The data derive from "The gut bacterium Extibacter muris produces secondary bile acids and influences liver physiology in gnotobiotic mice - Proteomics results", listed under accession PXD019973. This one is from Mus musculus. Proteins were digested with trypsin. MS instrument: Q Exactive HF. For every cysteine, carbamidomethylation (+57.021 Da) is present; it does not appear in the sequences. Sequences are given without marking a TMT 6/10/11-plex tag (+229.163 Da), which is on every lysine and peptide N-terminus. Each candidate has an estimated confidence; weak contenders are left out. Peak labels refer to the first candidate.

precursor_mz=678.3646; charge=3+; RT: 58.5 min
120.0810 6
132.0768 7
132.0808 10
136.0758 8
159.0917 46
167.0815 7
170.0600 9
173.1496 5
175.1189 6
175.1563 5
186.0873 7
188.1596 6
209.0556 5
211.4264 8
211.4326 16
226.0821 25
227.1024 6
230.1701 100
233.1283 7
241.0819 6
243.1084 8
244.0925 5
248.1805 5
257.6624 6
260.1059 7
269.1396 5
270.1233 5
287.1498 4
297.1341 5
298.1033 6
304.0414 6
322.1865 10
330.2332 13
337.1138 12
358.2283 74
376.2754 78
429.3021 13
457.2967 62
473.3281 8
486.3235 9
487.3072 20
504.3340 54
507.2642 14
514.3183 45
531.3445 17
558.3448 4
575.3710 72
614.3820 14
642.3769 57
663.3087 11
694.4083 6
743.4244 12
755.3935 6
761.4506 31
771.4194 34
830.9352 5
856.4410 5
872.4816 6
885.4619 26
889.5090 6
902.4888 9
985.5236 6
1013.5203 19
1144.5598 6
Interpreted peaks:
mz,ion
376.2754,y1 +K
504.3340,y2 +Q
575.3710,y3 +A
761.4506,y4 +W
889.5090,y5 +Q
358.2283,b1 +Q
457.2967,b2 +V
514.3183,b3 +G
642.3769,b4 +Q
771.4194,b5 +E
885.4619,b6 +N
1013.5203,b7 +Q
1144.5598,b8 +M
487.3072,y2-NH3
558.3448,y3-NH3
872.4816,y5-NH3
330.2332,a1
429.3021,a2
486.3235,a3
614.3820,a4
743.4244,a5
985.5236,a7
186.0873,GQ internal
226.0821,EN-H2O internal
243.1084,NQ internal
244.0925,EN internal
260.1059,QM internal
159.0917,imm(W)
230.1701,whole tag
Interpretation: QVGQENQMQWAQK, very likely, 90%
Mods: only the fixed ones
Chemical formula: C82[13C]8H143N23[15N]2O26S
Explained intensity: 77%
Bond coverage: 12 of 12
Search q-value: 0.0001
Source protein: Maleylacetoacetate isomerase (Gstz1, Q9WVL0)
Protein positions: 121-133
Neutral mass: 2032.072 Da